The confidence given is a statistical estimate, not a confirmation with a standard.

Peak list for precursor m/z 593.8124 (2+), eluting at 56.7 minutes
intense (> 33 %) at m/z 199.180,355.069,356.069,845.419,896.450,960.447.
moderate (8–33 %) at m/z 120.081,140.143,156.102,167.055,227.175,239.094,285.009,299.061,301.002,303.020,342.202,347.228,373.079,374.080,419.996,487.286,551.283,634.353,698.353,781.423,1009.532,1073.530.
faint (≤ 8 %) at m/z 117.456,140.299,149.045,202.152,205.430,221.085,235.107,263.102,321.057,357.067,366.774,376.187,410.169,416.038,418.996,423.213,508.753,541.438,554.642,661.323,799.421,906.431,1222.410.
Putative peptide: ILDFFGM[Oxidation]KK[Lactyl]
Estimated confidence: 0.50
Alternatives: ILDFFGM[Oxidation]K[Lactyl]K (0.40)
Observed mass: 1185.610 Da
What each peak is for the leading candidate: 120.081 -> F immonium | 199.180 -> a2 | 227.175 -> b2 | 235.107 -> internal DF-CO | 263.102 -> internal DF | 342.202 -> b3 | 347.228 -> y2 | 376.187 -> internal LDF | 410.169 -> internal DFF | 423.213 -> y6²⁺ | 487.286 -> y4-CH4SO | 551.283 -> y4 | 634.353 -> y5-CH4SO | 698.353 -> y5 | 781.423 -> y6-CH4SO | 845.419 -> y6 | 896.450 -> y7-CH4SO | 960.447 -> y7 | 1009.532 -> y8-CH4SO | 1073.530 -> y8

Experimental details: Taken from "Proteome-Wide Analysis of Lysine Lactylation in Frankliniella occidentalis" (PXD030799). The biological source of the sample is Frankliniella sp. BIOUG14947-G11. Sample conditions: material: whole insect; extract: anti-lactyllysine immunoaffinity enrichment. The sample was digested using trypsin. MS2 spectra: HCD, acquired on Q Exactive HF.